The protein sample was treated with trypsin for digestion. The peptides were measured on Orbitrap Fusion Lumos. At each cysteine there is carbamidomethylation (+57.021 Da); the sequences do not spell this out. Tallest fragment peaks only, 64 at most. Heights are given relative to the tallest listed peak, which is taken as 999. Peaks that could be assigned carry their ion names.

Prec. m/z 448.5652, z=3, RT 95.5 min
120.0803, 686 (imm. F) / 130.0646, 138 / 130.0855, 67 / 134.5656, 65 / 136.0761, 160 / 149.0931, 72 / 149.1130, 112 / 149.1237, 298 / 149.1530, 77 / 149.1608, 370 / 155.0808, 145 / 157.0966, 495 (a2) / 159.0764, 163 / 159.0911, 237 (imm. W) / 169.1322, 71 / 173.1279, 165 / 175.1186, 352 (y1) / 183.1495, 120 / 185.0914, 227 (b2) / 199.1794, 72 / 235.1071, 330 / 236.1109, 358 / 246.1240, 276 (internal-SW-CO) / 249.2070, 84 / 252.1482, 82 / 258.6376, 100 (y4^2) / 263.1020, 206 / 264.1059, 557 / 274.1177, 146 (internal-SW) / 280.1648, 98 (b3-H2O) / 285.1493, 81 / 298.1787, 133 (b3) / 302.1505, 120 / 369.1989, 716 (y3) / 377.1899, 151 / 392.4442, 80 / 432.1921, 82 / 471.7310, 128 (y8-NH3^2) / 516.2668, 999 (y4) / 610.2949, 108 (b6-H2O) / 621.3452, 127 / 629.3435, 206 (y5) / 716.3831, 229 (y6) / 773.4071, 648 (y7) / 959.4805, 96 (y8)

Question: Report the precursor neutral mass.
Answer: 1342.674 Da, where the mass equals 3 times (m/z − 1.00728).

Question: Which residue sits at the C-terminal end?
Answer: R, that is, arginine.

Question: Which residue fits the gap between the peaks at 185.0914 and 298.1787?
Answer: With a residue mass of 113.0841, leucine or isoleucine (L/I) matches the gap of 113.0873.

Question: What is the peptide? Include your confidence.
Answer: SPLSWGSLFGHR
Conf.: 0.99

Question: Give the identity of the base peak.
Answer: The m/z 516.2668 peak is y4, meaning the last 4 residues (FGHR), charge 1+.